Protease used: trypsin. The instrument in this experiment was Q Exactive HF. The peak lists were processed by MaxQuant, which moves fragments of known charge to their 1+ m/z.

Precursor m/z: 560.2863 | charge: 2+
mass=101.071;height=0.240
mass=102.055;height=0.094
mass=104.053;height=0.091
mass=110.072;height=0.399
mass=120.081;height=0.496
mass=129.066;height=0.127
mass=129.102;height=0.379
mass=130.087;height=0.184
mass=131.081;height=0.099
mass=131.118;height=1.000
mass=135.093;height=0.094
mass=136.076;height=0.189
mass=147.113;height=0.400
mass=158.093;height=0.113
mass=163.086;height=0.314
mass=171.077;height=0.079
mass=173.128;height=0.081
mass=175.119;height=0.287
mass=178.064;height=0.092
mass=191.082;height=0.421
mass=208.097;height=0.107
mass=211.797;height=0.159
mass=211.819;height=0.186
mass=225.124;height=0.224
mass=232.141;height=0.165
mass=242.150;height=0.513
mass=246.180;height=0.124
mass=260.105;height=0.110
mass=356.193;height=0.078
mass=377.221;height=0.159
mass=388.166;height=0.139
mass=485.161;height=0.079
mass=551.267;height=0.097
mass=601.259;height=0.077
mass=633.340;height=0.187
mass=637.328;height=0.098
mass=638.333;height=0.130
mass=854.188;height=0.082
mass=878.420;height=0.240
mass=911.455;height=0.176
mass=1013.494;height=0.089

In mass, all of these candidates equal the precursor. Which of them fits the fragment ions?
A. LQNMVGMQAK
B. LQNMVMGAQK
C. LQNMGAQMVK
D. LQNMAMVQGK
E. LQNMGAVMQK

Answer: C

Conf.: 0.99
Annotated peaks:
| m/z | ion |
|---|---|
| 242.150 | b2 |
| 147.113 | y1 |
| 129.102 | y1-H2O |
| 101.071 | imm Q |
| 878.420 | y8 |
| 225.124 | b2-NH3 |
| 633.340 | y6 |
| 130.087 | y1-NH3 |
| 377.221 | y3 |
| 388.166 | MGAQ internal |
| 246.180 | y2 |
| 260.105 | MGA internal |
| 104.053 | imm M |
| 356.193 | b3 |